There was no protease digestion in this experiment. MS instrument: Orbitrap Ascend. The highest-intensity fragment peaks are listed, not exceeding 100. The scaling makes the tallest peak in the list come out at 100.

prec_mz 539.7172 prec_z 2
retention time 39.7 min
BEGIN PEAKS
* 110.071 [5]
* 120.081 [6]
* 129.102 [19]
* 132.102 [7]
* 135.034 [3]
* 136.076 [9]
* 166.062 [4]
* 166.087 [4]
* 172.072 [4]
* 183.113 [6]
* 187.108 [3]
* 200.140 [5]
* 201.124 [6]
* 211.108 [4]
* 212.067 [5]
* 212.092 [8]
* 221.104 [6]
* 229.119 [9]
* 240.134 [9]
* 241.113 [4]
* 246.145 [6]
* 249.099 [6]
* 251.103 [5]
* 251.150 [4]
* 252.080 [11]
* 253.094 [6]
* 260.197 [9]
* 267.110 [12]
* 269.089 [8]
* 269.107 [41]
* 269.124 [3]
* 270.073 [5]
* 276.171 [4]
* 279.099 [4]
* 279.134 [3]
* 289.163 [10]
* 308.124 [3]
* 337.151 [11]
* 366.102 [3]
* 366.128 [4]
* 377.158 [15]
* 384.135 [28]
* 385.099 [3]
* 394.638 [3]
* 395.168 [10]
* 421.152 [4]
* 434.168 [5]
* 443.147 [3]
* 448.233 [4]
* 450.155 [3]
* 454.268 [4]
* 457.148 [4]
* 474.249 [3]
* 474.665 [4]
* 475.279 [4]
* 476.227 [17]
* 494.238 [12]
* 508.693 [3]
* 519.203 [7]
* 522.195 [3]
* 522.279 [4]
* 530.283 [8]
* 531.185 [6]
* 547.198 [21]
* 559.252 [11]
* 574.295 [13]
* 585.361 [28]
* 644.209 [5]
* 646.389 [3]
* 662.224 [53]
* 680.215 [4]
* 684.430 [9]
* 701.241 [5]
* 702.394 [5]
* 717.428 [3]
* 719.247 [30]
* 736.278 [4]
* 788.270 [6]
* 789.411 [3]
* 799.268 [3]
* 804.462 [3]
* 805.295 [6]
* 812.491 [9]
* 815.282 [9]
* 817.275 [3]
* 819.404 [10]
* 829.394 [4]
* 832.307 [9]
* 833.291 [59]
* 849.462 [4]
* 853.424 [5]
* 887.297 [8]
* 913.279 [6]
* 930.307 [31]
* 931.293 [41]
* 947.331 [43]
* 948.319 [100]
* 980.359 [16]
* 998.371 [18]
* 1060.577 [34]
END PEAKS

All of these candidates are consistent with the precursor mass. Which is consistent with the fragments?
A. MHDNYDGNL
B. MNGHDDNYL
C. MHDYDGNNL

Answer: C, MHDYDGNNL.

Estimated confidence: confident, 99%
Assignments:
imm(H): 110.071
y_1: 132.102
imm(Y): 136.076
y_2-NH3: 229.119
a_2: 241.113
y_2: 246.145
b_2: 269.107
b_3-H2O: 366.128
b_3: 384.135
a_4: 519.203
internal HDYD: 531.185
b_4: 547.198
b_5-H2O: 644.209
b_5: 662.224
b_6-H2O: 701.241
b_6: 719.247
a_7: 805.295
b_7-H2O: 815.282
b_7: 833.291
b_8-NH3: 930.307
b_8: 947.331
Likely co-fragmented peptide: EHQVPVEKL [z=2] - y_2 260.197, b_2 267.110, b_3 395.168, b_4 494.238, y_5 585.361, y_6 684.430, y_7 812.491, b_7 819.404